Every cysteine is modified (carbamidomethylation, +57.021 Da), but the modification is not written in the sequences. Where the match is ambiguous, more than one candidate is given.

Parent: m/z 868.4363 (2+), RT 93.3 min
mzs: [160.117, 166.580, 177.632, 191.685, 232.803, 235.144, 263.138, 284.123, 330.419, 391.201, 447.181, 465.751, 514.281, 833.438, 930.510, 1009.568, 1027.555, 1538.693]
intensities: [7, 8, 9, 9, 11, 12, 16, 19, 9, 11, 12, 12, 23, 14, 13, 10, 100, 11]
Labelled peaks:
y7 833.438
y8 +P 930.510
y8++ 465.751
y9 +P 1027.555
y9++ 514.281
b2 +VY 263.138
a2 235.144
internal-PAD 284.123
Candidates:
* VYYPADPPPYIDGIR 90%
Formula: C83H118N18O23
Explained intensity: 68%
Cleavages seen: 4 of 14
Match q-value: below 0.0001
Organism: Homo sapiens
Precursor neutral mass: 1734.858 Da

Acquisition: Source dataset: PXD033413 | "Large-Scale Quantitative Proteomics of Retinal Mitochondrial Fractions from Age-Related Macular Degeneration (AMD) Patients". Origin (species): Homo sapiens. Experimental condition: material: retinal pigment epithelium, organelle-enriched fraction; clinical group: no AMD (Minnesota Grading System stage 1). Proteolysis was carried out with trypsin. Run on Orbitrap Fusion Lumos.